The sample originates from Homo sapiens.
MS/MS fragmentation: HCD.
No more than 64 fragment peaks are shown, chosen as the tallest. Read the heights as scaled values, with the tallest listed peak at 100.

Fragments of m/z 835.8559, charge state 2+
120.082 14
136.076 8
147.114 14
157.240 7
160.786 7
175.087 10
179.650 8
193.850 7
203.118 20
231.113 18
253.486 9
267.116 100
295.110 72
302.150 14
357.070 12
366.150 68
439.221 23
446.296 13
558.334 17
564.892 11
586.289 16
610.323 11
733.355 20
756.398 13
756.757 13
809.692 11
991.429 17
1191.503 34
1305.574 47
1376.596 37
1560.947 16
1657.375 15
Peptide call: M[Oxidation]FANAEEEFFYEK [99%]
Mods: oxidation on M1; Elemental formula: C77H103N15O25S; Calculated mass: 1669.6970 Da; Error: +0.1 ppm; Matched intensity: 72%; Bond coverage: 8 of 12; From protein: BRCA2 and CDKN1A-interacting protein (BCCIP, Q9P287); Protein positions: 247-259; Protein's organism: Homo sapiens; Neutral mass: 1669.697 Da; Order not shown by the fragments: M1-F2, A5-E6, Y11-E12
Fragment assignments: imm(F) = 120.08; imm(Y) = 136.08; y1 = 147.11; b2-CH4SO = 231.11; a2 = 267.12; b2 = 295.11; b3-CH4SO = 302.15; b3 = 366.15; y3 = 439.22; y4 = 586.29; y5 = 733.36; y7 = 991.43; y9 = 1191.50; y10 = 1305.57; y11 = 1376.60